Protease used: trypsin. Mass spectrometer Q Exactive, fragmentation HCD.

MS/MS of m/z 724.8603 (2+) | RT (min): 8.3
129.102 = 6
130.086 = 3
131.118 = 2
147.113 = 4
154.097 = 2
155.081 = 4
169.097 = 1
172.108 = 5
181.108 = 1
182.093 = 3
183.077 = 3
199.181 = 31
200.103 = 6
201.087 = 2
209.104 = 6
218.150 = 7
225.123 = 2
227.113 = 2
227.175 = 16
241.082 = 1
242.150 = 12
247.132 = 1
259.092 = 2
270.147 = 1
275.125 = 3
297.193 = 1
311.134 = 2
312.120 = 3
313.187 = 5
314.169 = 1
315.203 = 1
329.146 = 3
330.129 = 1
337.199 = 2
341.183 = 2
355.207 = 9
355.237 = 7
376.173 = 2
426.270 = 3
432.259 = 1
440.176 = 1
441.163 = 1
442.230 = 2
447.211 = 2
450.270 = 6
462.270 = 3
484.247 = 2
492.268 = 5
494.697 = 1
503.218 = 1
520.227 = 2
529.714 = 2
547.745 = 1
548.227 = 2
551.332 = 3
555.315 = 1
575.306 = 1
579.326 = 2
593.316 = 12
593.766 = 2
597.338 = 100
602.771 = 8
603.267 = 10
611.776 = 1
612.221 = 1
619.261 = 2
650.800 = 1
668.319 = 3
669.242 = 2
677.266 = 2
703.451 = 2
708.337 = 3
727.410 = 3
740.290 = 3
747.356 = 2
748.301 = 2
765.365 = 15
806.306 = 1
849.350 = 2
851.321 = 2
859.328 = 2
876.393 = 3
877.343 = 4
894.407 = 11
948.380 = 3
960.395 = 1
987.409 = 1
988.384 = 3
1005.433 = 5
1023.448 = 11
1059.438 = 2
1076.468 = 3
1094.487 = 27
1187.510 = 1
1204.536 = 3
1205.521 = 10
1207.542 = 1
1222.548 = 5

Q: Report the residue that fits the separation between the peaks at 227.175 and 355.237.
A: The match is glutamine (Q): gap 128.062, residue mass 128.059.

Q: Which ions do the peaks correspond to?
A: y1 +K = 147.113 | y2 +A = 218.150 | y3 +H = 355.207 | y4 +H = 492.268 | y5 +T = 593.316 | y6 +D = 708.337 | y7 +G = 765.365 | y8 +E = 894.407 | y9 +E = 1023.448 | y10 +A = 1094.487 | y10²⁺ = 547.745 | y11 +Q = 1222.548 | y11²⁺ = 611.776 | y12²⁺ +L = 668.319 | b2 +IL = 227.175 | b3 +Q = 355.237 | b4 +A = 426.270 | b5 +E = 555.315 | y1-H2O = 129.102 | y1-NH3 = 130.086 | y3-H2O = 337.199 | y5-H2O = 575.306 | y7-H2O = 747.356 | y8-H2O = 876.393 | y9-H2O = 1005.433 | y9-H2O²⁺ = 503.218 | y10-H2O = 1076.468 | y11-H2O = 1204.536 | y11-NH3 = 1205.521 | y11-H2O²⁺ = 602.771 | y11-NH3²⁺ = 603.267 | a2 = 199.181 | QA-CO internal = 172.108 | HA-CO internal = 181.108 | AE-H2O internal = 183.077 | QA internal = 200.103 | AE internal = 201.087 | HA internal = 209.104 | EE-H2O internal = 241.082 | LQ internal = 242.150 | HH-CO internal = 247.132 | EE internal = 259.092 | HH internal = 275.125 | QAE-H2O internal = 311.134 | AEE-H2O internal = 312.120 | LQA internal = 313.187 | QAE internal = 329.146 | AEE internal = 330.129 | THH internal = 376.173 | LQAE internal = 442.230 | THHA internal = 447.211

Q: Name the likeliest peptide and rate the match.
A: ILQAEEGDTHHAK
Estimated confidence: 0.99

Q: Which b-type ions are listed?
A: b2, b3, b4 and b5.

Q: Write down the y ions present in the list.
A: y1, y2, y3, y4, y5, y6, y7, y8, y9, y10, y11 and y12.